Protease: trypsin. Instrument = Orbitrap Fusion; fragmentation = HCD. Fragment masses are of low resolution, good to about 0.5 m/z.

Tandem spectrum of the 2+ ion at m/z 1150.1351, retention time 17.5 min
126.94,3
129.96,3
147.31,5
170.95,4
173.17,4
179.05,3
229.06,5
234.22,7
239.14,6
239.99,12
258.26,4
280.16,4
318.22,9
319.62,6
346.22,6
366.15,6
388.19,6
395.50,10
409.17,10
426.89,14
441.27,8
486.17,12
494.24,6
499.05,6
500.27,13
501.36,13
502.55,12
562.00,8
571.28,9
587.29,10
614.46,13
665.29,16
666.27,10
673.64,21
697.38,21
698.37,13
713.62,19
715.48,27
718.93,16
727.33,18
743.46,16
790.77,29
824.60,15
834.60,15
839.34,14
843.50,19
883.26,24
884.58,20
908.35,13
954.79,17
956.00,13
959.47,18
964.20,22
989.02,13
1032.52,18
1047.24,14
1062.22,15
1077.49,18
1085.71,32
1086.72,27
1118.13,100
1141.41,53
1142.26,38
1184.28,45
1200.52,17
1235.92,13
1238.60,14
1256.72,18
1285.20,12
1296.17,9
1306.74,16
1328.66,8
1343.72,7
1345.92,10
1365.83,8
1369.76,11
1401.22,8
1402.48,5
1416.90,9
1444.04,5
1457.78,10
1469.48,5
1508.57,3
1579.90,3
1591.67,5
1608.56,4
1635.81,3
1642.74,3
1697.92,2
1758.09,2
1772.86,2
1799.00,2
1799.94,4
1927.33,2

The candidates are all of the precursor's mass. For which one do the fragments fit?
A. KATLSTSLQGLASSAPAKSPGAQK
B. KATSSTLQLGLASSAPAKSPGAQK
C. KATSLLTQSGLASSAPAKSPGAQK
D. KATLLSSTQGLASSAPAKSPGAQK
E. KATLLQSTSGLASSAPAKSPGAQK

Option C. Counting the matched b and y ions gives 17 for A, 15 for B, 19 for C, 17 for D and 16 for E.

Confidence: 99%
Fragment ions:
- y1 +K, 147.31
- y3 +AQ, 346.22
- y5 +PG, 500.27
- y6 +S, 587.29
- y15, 1369.76
- y19, 1799.00
- b4, 388.19
- b5 +L, 501.36
- b6 +L, 614.46
- b8 +TQ, 843.50
- b14 2+, 673.64
- b15 +A, 1416.90
- b19, 1799.94
- y2-NH3, 258.26
- y18-H2O 2+, 834.60
- b14-NH3, 1328.66
- b7-H2O or y7-H2O, 697.38
- y7 or b7, 715.48
- p-H2O 2+, 1141.41